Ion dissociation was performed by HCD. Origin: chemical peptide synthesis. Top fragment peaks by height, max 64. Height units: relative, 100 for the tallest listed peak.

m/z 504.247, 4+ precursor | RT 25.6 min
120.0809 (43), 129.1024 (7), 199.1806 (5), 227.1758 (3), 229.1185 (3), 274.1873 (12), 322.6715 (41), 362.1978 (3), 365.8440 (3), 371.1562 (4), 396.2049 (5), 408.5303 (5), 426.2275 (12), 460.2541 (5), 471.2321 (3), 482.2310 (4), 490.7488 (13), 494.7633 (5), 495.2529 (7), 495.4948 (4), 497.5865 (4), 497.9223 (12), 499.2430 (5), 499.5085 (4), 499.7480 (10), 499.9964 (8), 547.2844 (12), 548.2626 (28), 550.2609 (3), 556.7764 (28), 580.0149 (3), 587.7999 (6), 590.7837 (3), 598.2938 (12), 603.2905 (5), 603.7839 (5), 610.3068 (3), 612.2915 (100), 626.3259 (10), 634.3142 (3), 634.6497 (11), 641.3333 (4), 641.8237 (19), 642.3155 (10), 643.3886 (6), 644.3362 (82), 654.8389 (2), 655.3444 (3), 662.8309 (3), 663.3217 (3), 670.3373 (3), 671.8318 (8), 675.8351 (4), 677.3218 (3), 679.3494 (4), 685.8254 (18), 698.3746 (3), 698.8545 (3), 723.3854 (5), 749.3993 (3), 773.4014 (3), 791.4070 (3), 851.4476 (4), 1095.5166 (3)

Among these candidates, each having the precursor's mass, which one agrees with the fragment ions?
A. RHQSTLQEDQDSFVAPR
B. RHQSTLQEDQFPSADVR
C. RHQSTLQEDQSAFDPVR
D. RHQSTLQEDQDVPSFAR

Answer: B, RHQSTLQEDQFPSADVR. Matching the b and y ions to the spectrum gives 13 for A, 19 for B, 14 for C and 13 for D.

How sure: 0.99
Peak labels: Imm-F = 120.0809; y(2) = 274.1873; y(6)++ = 322.6715; b(6)++ = 362.1978; b(9)+++ = 365.8440; int(PSAD) = 371.1562; y(7)++ = 396.2049; b(10)+++ = 408.5303; b(7)++ = 426.2275; y(4) = 460.2541; b(8)-NH3++ = 482.2310; b(8)++ = 490.7488; precursor-H2O++++ = 499.7480; precursor-NH3++++ = 499.9964; y(5) = 547.2844; b(9)++ = 548.2626; b(10)-H2O++ = 603.2905; b(10)-NH3++ = 603.7839; b(5) = 610.3068; b(10)++ = 612.2915; y(6)-H2O = 626.3259; y(6) = 644.3362; b(11)++ = 685.8254; b(6) = 723.3854; y(7) = 791.4070; b(7) = 851.4476; b(9) = 1095.5166